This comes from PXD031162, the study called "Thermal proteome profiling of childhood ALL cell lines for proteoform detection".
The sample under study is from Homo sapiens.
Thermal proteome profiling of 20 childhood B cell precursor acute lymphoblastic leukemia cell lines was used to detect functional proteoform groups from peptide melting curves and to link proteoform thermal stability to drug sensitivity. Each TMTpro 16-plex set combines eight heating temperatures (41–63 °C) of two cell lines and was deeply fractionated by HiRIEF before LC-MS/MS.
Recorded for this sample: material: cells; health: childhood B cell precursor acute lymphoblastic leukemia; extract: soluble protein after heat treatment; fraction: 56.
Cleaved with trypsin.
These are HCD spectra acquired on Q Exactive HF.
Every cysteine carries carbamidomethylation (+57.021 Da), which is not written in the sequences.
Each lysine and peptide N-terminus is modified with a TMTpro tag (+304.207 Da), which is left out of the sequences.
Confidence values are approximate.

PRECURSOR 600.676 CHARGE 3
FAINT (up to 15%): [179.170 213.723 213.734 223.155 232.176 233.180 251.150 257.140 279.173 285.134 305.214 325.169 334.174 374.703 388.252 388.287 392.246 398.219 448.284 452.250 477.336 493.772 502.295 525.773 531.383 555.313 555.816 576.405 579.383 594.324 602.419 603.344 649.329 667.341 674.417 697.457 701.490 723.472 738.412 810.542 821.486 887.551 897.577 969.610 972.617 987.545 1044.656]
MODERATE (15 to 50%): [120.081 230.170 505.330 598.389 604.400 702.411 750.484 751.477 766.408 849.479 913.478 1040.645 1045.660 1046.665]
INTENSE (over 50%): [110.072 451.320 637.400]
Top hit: M(+15.99)NTVFHIWK
Reliability: near certain, 99%
Chemical formula: C72[13C]14H132N16[15N]4O19S | Calculated mass: 1799.0049 Da | Matched intensity: 55% | Protein match: Protein NipSnap homolog 3A (NIPSNAP3A, Q9UFN0) | Organism: Homo sapiens | Observed mass: 1799.006 Da | Order not fixed by the main ion series: N2-T3
Peaks accounted for: 110.07 = imm. H, 120.08 = imm. F, 223.16 = internal HI-CO, 251.15 = internal HI, 257.14 = internal FH-CO, 285.13 = internal FH, 305.21 = tag ion, 398.22 = internal FHI, 451.32 = y1, 452.25 = b1, 502.30 = b2-CH4SO, 525.77 = b6(2+), 603.34 = b3-CH4SO, 637.40 = y2, 649.33 = b3-H2O, 667.34 = b3, 702.41 = b4-CH4SO, 738.41 = a4, 750.48 = y3, 766.41 = b4, 849.48 = b5-CH4SO, 887.55 = y4, 913.48 = b5